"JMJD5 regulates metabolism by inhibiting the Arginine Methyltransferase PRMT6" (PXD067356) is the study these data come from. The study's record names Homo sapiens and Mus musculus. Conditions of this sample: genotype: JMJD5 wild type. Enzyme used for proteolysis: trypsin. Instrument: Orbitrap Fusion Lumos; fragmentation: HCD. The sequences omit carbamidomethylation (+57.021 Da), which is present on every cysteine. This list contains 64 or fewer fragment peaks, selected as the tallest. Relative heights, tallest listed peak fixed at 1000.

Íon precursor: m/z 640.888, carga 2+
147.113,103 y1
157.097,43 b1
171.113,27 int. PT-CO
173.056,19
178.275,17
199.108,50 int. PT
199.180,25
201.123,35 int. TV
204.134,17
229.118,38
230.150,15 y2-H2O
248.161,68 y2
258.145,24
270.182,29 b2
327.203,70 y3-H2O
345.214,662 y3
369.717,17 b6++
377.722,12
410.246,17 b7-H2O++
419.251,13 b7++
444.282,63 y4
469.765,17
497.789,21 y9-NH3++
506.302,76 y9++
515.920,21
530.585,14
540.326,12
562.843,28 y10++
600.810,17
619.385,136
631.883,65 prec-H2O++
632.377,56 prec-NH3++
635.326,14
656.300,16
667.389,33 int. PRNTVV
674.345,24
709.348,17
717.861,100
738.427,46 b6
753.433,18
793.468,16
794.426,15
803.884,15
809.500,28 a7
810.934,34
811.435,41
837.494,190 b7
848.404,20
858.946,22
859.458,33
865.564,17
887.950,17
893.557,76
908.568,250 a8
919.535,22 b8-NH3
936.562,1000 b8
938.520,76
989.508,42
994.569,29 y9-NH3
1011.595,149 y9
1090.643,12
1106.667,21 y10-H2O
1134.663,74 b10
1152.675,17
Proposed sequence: [Carbamyl]-LIPRNTVVPTK
How sure: good
Chemical formula: C57H101N17O16
Calculated mass: 1279.7612 Da
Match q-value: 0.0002
Precursor neutral mass: 1279.761 Da